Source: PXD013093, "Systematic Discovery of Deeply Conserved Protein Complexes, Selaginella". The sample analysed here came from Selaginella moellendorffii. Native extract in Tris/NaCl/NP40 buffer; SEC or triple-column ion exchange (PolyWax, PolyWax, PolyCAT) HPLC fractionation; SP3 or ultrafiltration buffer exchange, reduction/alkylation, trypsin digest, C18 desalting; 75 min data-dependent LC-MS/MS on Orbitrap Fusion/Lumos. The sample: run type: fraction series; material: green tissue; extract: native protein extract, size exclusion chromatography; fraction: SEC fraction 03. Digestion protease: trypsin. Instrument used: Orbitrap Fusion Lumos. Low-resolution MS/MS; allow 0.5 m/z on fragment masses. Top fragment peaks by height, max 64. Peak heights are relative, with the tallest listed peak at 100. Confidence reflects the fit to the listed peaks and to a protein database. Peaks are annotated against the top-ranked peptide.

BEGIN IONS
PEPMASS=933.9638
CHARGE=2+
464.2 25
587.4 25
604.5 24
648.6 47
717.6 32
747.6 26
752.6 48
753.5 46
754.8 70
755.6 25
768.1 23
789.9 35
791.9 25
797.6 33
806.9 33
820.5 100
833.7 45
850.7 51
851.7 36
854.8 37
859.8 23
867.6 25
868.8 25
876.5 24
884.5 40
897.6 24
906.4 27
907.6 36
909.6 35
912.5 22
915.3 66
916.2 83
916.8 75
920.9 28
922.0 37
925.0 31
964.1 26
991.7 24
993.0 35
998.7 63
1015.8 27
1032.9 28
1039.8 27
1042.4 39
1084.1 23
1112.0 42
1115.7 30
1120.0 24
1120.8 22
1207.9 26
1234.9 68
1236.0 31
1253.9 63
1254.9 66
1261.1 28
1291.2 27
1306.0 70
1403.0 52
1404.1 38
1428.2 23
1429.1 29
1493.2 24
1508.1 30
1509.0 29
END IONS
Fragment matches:
| m/z | ion |
|---|---|
| 648.6 | y(6) |
| 747.6 | y(7) |
| 1032.9 | y(10) |
| 1120.0 | y(11) |
| 1234.9 | y(12) |
| 1306.0 | y(13) |
| 1015.8 | y(10)-NH3 |
| 925.0 | parent-H2O²⁺ |
| 1236.0 | y(12) iso1 |
Proposed peptide: N[Deamidated]IFWADSGDLVAITSEK (prob. 0.25); alternatively NIFWADSGDLVAITSEK isolated at M+1 (prob. 0.10)
The 1 Da shift has two readings: isotope or deamidation.